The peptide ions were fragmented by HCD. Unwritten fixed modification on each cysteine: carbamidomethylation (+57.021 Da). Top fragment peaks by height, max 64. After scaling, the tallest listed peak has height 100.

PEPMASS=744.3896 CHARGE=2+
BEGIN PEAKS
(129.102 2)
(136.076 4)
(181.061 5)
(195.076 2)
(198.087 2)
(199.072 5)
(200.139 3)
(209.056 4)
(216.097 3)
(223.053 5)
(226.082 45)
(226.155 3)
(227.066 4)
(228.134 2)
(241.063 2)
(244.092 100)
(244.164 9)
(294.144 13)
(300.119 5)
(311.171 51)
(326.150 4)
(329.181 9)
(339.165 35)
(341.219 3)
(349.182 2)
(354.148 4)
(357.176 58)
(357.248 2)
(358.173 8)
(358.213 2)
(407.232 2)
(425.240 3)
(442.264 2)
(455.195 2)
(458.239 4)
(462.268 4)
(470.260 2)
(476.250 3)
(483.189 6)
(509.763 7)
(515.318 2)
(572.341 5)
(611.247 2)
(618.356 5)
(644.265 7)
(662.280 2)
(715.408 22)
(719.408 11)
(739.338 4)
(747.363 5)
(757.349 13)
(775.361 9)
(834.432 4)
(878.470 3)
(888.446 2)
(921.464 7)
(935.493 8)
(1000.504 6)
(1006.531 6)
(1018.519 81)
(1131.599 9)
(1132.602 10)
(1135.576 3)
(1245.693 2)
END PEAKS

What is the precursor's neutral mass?
1486.765 Da [(m/z − 1.00728) × 2].

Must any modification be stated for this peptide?
Nope.

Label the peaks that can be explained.
129.10 (y1-H2O) | 200.14 (int(NI-CO)) | 216.10 (a2) | 226.08 (b2-H2O) | 226.16 (y2-H2O) | 227.07 (b2-NH3) | 228.13 (int(NI)) | 244.09 (b2) | 244.16 (y2) | 300.12 (int(PSD)) | 329.18 (a3) | 339.17 (b3-H2O) | 341.22 (int(NIL)) | 357.18 (b3) | 357.25 (y3) | 442.26 (a4) | 470.26 (b4) | 509.76 (y10 2+) | 515.32 (y5) | 572.34 (y6) | 719.41 (y7) | 834.43 (y8) | 921.46 (y9) | 1000.50 (y10-H2O) | 1018.52 (y10) | 1131.60 (y11) | 1132.60 (y11 isotope)

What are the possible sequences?
1. ENILPSDFGGTLPK	0.99

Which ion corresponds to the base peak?
At m/z 244.092 the ion is b2, which denotes the first 2 residues (EN), charge 1+.

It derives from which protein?
Retinaldehyde-binding protein 1 (RLBP1, P12271), residues 282 to 295.

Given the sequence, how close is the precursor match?
The expected m/z is 744.3907, making the error -1.4 ppm.